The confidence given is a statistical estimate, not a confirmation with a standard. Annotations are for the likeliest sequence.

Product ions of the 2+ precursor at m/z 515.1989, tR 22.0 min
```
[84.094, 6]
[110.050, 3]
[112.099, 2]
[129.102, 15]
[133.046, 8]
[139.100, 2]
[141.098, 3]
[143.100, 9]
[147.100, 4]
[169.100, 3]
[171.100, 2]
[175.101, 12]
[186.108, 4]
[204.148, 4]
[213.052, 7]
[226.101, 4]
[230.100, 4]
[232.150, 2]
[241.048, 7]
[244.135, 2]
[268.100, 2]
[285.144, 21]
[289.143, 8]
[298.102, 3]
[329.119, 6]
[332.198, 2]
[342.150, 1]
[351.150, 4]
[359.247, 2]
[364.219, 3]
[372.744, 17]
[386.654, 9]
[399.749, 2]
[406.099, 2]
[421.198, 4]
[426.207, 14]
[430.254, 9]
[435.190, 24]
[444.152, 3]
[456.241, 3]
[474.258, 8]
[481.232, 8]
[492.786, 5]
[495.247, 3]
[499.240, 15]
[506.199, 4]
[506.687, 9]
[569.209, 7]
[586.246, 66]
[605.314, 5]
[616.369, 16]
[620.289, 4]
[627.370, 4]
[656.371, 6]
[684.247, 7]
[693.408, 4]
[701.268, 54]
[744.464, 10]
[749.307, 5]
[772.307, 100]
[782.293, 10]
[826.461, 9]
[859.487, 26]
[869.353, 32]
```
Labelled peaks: 586.25 y4 | 701.27 y5 +D | 772.31 y6 +A | 386.65 y6^2+ | 869.35 y7 +P | 435.19 y7^2+ | 329.12 b3 +C(cam)PA | 444.15 b4 +D | 569.21 y4-17 | 684.25 y5-17 | 230.10 a2 | 506.20 precursor-18^2+ | 506.69 precursor-17^2+
Candidates, best first:
1) C(cam)PADC(cam)HNR (0.95)
Elemental formula: C38H60N16O14S2
Precursor mass error: -8.1 ppm
Protein's organism: Homo sapiens
Observed mass: 1028.383 Da
Residues the ladder does not order: C5-R8

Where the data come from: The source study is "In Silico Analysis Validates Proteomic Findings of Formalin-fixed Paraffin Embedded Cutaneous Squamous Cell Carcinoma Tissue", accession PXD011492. This one is from Homo sapiens. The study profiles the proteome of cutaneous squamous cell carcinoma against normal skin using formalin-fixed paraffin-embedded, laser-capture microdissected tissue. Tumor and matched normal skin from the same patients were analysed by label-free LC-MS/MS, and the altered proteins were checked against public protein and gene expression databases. Sample details: material: skin tissue, formalin-fixed paraffin-embedded, laser-capture microdissected; clinical group: cutaneous squamous cell carcinoma tumor. Cleaved with trypsin. Analysis was carried out on LTQ Orbitrap.